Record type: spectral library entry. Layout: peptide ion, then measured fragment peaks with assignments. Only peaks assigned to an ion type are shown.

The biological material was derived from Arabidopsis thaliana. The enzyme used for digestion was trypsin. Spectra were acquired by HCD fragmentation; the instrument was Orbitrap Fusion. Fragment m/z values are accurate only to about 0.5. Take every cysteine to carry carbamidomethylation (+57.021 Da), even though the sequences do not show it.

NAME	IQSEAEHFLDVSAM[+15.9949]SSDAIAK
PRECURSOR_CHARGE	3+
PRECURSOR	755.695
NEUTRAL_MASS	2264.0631
         m/e     height %          ion
======================================
      218.11           65           y2
      242.05          100           b2
      329.17           24           b3
      331.22           24           y3
      398.36           19         b7^2
      402.30           55           y4
      489.85           17    y10-H2O^2
      529.22           16           b5
      576.84           25    b10-H2O^2
      604.28           65           y6
      691.21           88           y7
      692.19           18   y7 isotope
      795.41           25 b7 or y15-H2O^2
      838.41           59           y8
      909.28           30           y9
      932.36           38        b17^2
      996.27           30          y10
     1012.89           28        y19^2
     1095.48           18          y11
     1170.46           49          b10
     1171.59           36  b10 isotope
     1210.43           19          y12
     1323.55           16          y13
END
Confidence in the match: 99%